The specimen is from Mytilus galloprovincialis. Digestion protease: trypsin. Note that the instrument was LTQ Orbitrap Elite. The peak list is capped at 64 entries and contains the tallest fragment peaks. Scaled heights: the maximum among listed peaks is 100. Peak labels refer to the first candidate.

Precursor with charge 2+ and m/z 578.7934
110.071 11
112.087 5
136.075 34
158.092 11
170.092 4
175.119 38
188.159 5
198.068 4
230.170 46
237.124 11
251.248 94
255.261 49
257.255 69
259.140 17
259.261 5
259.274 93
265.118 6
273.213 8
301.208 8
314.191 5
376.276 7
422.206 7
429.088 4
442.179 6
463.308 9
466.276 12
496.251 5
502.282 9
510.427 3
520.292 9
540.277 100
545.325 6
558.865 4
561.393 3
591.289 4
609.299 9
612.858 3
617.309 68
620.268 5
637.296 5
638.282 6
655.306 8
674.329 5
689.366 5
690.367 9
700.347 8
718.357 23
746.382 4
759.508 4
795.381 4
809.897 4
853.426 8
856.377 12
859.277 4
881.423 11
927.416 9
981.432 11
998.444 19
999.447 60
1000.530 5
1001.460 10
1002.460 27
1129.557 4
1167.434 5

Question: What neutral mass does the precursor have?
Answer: The neutral mass is 1155.572 Da, from (m/z − 1.00728) × 2.

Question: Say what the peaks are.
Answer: y1 +R 175.119, y4 +TYT 540.277, y5 +N[Deamidated] 655.306, y8 +GSG 856.377, b1 +[TMT6plex]-A 301.208, b4 +GSG 502.282, b5 +N[Deamidated] 617.309, b6 +T 718.357, b7 +Y 881.423, y1-17 158.092, y2-17 259.140, y3-17 422.206, y5-18 637.296, y5-17 638.282, b6-18 700.347, a1 273.213, a6 690.367, a7 853.426, imm. R-17 112.087, imm. Y 136.075, intact tag 230.170

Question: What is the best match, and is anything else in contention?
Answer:
#1 [TMT6plex]-AGSGN[Deamidated]TYTR (almost certain, 99%)